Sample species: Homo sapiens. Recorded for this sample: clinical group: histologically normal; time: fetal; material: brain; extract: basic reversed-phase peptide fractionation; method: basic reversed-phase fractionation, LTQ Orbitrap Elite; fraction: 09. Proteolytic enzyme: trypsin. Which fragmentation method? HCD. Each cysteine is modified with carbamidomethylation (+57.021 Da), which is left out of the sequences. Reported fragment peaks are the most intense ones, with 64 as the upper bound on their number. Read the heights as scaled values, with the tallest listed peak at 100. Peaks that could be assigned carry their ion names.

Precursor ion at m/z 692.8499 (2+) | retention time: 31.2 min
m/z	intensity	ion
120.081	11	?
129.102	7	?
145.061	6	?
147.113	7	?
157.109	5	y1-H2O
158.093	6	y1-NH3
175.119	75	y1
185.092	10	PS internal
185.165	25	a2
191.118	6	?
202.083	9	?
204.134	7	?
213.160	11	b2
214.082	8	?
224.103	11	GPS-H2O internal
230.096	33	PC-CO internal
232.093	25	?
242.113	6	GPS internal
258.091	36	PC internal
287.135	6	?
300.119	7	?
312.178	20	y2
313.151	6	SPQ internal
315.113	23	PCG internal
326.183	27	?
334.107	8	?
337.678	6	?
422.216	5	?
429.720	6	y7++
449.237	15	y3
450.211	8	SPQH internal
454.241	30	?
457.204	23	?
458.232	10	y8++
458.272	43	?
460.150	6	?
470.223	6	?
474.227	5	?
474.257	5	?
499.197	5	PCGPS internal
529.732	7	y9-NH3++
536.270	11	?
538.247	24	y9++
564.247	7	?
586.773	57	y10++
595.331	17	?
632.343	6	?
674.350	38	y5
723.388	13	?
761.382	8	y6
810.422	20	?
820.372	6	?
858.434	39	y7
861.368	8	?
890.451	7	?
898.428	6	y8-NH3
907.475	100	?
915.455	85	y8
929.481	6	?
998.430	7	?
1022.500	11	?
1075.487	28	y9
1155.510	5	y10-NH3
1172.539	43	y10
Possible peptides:
* VLPCGPSPQHHR, probability 99%
Modified residues: only the fixed ones; Molecular formula: C59H93N21O16S; Share of listed intensity explained: 57%; Residues the ladder does not order: V1-L2, P8-Q9
Probable co-eluting peptide: SGSMDPSGAHPSVR (2+), giving b2 145.061, b3 232.093, y4 458.272, y5 595.331, y7 723.388, y8 810.422, y9 907.475, y10 1022.500